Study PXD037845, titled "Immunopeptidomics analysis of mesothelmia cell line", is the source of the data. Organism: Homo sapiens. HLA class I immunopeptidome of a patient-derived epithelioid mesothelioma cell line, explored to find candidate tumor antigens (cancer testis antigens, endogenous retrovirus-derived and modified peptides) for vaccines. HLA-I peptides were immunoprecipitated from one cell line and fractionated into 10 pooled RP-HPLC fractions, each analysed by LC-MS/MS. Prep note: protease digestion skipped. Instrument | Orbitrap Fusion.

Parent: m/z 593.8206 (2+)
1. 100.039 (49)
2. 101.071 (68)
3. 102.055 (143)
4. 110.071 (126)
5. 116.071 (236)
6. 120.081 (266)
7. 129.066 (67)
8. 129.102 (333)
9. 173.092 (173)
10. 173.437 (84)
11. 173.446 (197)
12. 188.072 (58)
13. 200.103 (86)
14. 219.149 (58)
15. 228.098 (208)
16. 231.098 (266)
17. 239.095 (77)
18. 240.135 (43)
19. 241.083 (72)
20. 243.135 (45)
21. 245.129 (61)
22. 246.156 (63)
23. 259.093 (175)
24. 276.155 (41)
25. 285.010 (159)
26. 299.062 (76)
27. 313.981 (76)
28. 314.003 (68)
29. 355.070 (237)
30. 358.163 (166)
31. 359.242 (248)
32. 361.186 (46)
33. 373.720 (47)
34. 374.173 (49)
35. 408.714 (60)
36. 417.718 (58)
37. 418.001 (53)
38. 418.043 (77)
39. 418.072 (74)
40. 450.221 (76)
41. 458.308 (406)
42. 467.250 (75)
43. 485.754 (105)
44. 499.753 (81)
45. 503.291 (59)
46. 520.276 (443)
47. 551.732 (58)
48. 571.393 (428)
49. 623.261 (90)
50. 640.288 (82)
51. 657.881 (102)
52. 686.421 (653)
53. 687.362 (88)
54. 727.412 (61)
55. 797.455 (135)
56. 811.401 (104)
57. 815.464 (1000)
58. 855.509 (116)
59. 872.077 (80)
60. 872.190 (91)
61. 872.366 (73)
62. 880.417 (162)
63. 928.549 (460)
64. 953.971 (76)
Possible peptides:
* EEIEDLVARL, 99%
Chemical formula: C51H87N13O19
Share of listed intensity explained: 44%
Bonds covered: 6 of 9
Taxon: Homo sapiens
Precursor neutral mass: 1185.627 Da
Order taken from the database: A8-L10
Peak annotations:
- 102.055: a1
- 231.098: a2
- 241.083: b2-H2O
- 243.135: EI internal
- 259.093: b2
- 358.163: IED internal
- 359.242: y3
- 458.308: y4
- 571.393: y5
- 686.421: y6
- 797.455: y7-H2O
- 815.464: y7
- 928.549: y8